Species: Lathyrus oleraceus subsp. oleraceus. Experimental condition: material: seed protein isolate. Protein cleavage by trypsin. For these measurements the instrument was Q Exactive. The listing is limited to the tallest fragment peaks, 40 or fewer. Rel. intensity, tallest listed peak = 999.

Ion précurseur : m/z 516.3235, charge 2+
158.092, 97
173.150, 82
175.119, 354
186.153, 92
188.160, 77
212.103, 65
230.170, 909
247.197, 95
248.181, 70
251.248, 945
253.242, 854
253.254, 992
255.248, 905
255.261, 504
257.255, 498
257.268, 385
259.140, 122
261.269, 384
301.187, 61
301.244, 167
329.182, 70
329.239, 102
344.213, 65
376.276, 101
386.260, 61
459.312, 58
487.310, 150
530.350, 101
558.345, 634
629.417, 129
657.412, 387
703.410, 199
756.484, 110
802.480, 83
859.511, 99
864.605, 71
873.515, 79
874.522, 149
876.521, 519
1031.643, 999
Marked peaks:
ion	m/z
y1+ +R	175.119
y7+	703.410
b1+ +(tmt)-V	329.239
b2+ +G	386.260
b3+ +T	487.310
b4+ +A	558.345
b5+ +V	657.412
b6+ +V	756.484
y1-NH3+	158.092
y2-NH3+	259.140
a1+	301.244
a3+	459.312
a4+	530.350
a5+	629.417
precursor+	1031.643
internal GTAV	329.182
cleaved tag	230.170
Best hit: (tmt)-VGTAVVTR - 0.99
Mods: a TMT 6/10/11-plex tag on the N-terminus; Elemental formula: C42[13C]4H83N12[15N]O13; Calculated mass: 1030.6338 Da; Mass error: -1.3 ppm; Matched intensity: 39%; Cleavages seen: 7 of 7; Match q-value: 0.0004